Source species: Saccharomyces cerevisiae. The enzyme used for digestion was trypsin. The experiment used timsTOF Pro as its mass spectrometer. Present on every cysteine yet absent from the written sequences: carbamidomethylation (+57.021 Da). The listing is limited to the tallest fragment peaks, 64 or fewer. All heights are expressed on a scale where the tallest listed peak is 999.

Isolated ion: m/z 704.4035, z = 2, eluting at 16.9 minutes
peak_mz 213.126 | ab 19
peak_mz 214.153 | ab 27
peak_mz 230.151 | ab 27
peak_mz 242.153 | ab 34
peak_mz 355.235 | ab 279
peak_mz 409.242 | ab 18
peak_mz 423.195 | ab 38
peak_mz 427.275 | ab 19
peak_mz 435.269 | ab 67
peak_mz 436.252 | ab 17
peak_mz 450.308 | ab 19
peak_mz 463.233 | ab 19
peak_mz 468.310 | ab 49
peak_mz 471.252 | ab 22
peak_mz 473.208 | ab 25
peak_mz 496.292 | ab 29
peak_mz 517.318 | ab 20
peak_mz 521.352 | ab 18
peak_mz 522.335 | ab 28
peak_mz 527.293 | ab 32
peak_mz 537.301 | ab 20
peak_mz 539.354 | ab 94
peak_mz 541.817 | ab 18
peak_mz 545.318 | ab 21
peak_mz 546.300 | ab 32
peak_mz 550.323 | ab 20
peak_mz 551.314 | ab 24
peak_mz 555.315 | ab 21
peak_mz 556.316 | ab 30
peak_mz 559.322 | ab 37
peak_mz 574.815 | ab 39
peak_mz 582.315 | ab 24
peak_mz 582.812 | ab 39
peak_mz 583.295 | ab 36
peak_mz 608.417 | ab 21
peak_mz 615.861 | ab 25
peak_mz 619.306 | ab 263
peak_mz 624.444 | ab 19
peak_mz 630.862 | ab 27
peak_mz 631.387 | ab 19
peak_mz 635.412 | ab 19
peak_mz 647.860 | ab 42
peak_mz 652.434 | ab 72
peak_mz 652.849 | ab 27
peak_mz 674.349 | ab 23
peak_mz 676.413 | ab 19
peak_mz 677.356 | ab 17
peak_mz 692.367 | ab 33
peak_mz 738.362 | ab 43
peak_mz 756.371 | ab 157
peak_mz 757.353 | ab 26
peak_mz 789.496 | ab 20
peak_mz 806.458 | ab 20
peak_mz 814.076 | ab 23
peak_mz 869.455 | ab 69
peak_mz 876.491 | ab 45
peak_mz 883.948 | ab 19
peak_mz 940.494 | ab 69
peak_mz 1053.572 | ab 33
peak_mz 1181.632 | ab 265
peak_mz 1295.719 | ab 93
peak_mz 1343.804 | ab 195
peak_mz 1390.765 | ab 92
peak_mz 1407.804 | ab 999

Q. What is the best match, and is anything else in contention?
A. LLQLALHPVEM[Oxidation]K [99%]

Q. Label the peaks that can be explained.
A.
- y3, 423.20
- y5, 619.31
- y6, 756.37
- y7, 869.46
- y8, 940.49
- y9, 1053.57
- y9^2+, 527.29
- y10, 1181.63
- y11^2+, 647.86
- b3, 355.24
- b4, 468.31
- b5, 539.35
- b6, 652.43
- b7, 789.50
- y2-CH4SO, 230.15
- y5-CH4SO, 555.32
- y6-CH4SO, 692.37
- y6-H2O, 738.36
- y8-CH4SO, 876.49
- y10-H2O^2+, 582.32
- y10-NH3^2+, 582.81
- y11-CH4SO^2+, 615.86
- b4-H2O, 450.31
- b5-H2O, 521.35
- b5-NH3, 522.34
- b6-NH3, 635.41
- b8-NH3^2+, 435.27
- a6, 624.44
- precursor, 1407.80
- int(PVEM[Oxidation]), 473.21

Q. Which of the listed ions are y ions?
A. y3, y5, y6, y7, y8, y9, y10 and y11.

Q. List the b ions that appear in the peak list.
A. b3, b4, b5, b6 and b7.

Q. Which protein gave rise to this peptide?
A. Squalene synthase ERG9 (ERG9, P29704), residues 4 to 15.